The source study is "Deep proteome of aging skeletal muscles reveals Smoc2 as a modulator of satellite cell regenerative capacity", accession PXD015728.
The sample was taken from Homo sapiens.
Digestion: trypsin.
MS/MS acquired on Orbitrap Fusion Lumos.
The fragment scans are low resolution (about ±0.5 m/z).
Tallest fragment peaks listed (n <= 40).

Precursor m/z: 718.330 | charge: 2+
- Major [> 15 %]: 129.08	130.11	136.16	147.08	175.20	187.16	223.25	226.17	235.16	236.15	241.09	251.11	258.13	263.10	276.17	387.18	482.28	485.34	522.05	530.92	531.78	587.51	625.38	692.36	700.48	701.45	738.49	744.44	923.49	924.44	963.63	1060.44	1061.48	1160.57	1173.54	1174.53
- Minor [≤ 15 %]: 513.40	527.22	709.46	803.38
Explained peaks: 147.08: y1, 276.17: y2, 692.36: y6, 923.49: y8, 1060.44: y9, 530.92: y9(2+), 1173.54: y10, 587.51: y10(2+), 263.10: b2, 513.40: b4, 744.44: b6, 1160.57: b10, 129.08: y1-H2O, 258.13: y2-H2O, 387.18: y3-H2O, 803.38: y7-NH3, 235.16: a2, 485.34: a4, 709.46: precursor-H2O(2+), 924.44: y8+i, 1061.48: y9+i, 1174.53: y10+i
Call: YVLHCQGTEEEK (prob. 99%)
Modifications: none; Chemical formula: C61H94N16O22S; Calculated mass: 1434.6449 Da; Share of listed intensity explained: 66%; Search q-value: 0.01; Species: Homo sapiens; Residues whose order the peaks leave open: Y1-V2, C5-Q6, G7-E10